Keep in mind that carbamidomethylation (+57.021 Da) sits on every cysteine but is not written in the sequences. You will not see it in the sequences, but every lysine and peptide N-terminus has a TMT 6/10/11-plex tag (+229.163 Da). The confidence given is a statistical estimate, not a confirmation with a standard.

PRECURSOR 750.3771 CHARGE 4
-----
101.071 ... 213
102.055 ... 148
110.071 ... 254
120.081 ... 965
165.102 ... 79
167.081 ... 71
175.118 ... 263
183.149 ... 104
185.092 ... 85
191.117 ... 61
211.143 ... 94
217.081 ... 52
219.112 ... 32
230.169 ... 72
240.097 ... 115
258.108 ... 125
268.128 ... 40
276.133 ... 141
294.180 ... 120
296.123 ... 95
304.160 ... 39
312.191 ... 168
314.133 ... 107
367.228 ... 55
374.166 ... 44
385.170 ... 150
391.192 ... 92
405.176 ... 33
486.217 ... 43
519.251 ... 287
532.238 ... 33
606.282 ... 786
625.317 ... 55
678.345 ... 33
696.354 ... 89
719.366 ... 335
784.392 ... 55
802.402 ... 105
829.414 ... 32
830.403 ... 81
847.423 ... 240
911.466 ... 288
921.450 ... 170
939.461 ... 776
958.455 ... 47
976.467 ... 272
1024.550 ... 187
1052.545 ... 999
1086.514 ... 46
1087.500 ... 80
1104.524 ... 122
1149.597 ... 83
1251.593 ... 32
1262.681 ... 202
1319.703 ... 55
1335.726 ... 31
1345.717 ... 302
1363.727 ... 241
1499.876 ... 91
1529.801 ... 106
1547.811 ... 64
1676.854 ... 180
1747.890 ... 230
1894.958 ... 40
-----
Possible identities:
1. HFGGSSHIPITPSEAFQEQISGASER: 99%
Chemical formula: C128[13C]4H201N36[15N]O43; Theoretical neutral mass: 2997.4784 Da; Precursor error: +0.3 ppm; Intensity explained: 96%; Neutral mass: 2997.479 Da; Order taken from the database: F2-S6, P12-S13, G22-A23
Assignments:
m/z 175.12: y1 +R
m/z 304.16: y2 +E
m/z 391.19: y3 +S
m/z 519.25: y5 +GA
m/z 606.28: y6 +S
m/z 719.37: y7 +I
m/z 847.42: y8 +Q
m/z 976.47: y9 +E
m/z 1104.52: y10 +Q
m/z 1251.59: y11 +F
m/z 367.23: b1 +H
m/z 802.40: b6
m/z 939.46: b7 +H
m/z 1052.55: b8 +I
m/z 1149.60: b9 +P
m/z 1262.68: b10 +I
m/z 1363.73: b11 +T
m/z 1547.81: b13 +PS
m/z 1676.85: b14 +E
m/z 1747.89: b15 +A
m/z 1894.96: b16 +F
m/z 374.17: y3-NH3
m/z 829.41: y8-H2O
m/z 830.40: y8-NH3
m/z 958.46: y9-H2O
m/z 1086.51: y10-H2O
m/z 1087.50: y10-NH3
m/z 784.39: b6-H2O
m/z 921.45: b7-H2O
m/z 1345.72: b11-H2O
m/z 1529.80: b13-H2O
m/z 911.47: a7
m/z 1024.55: a8
m/z 1335.73: a11
m/z 167.08: int PS-H2O
m/z 183.15: int IP-CO
m/z 185.09: int PS
m/z 191.12: int AF-CO
m/z 211.14: int IP
m/z 217.08: int SE
m/z 219.11: int AF
m/z 240.10: int QE-H2O
m/z 258.11: int QE
m/z 276.13: int FQ
m/z 294.18: int PIT-H2O
m/z 296.12: int PSE-H2O
m/z 312.19: int PIT
m/z 314.13: int PSE
m/z 385.17: int PSEA
m/z 405.18: int FQE
m/z 532.24: int PSEAF
m/z 625.32: int PITPSE
m/z 101.07: immonium Q
m/z 102.06: immonium E
m/z 110.07: immonium H
m/z 120.08: immonium F
m/z 230.17: whole tag

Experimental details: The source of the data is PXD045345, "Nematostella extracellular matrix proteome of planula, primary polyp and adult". The sample originates from Nematostella vectensis. The sample: material: decellularized mesoglea (extracellular matrix). For digestion, trypsin was used. Instrument used: Q Exactive.